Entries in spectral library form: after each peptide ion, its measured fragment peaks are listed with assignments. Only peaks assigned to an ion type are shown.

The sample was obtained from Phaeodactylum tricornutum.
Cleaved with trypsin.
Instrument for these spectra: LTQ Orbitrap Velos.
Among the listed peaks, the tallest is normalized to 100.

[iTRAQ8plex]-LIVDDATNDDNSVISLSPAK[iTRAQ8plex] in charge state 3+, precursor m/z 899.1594
(201.124,8) = int IS
(202.082,3) = int NS
(230.076,5) = int ND
(305.210,7) = cleaved tag
(310.206,14) = y3²⁺
(345.103,4) = int NDD
(353.720,5) = y4²⁺
(418.294,33) = b1
(451.315,28) = y1
(522.349,9) = y2
(531.378,39) = b2
(619.404,100) = y3
(630.446,27) = b3
(706.436,73) = y4
(745.470,15) = b4
(819.522,21) = y5
(860.500,22) = b5
(906.552,41) = y6
(931.535,29) = b6
(1014.572,5) = b7-H2O
(1019.636,32) = y7
(1032.582,24) = b7
(1146.635,12) = b8
(1261.658,9) = b9
(1376.670,13) = b10
(1490.707,4) = b11
(1491.707,5) = b11 M+1
(1559.745,13) = b12-H2O
Match confidence: high, 99%